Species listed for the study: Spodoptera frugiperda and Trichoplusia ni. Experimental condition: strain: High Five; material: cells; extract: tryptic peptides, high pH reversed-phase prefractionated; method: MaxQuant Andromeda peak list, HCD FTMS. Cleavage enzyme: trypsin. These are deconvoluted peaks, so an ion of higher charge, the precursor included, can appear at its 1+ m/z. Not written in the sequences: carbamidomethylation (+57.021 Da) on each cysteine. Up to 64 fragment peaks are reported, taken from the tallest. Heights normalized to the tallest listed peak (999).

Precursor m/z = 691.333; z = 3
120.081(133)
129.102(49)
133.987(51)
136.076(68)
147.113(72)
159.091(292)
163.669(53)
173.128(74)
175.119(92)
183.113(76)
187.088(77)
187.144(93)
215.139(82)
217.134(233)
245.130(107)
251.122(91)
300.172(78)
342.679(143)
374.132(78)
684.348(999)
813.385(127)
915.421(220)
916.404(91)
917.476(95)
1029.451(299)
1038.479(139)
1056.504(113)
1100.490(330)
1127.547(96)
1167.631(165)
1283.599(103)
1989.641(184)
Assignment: DGGAGAAQGFLAGSVEPPWER, probability 90%
PTMs: none; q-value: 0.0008; Organism: Trichoplusia ni; Measured neutral mass: 2070.977 Da
Fragment matches:
mz,ion
120.081,F immonium
159.091,W immonium
175.119,y1
342.679,y5(2+)
684.348,y5
813.385,y6
1056.504,y9
1127.547,y10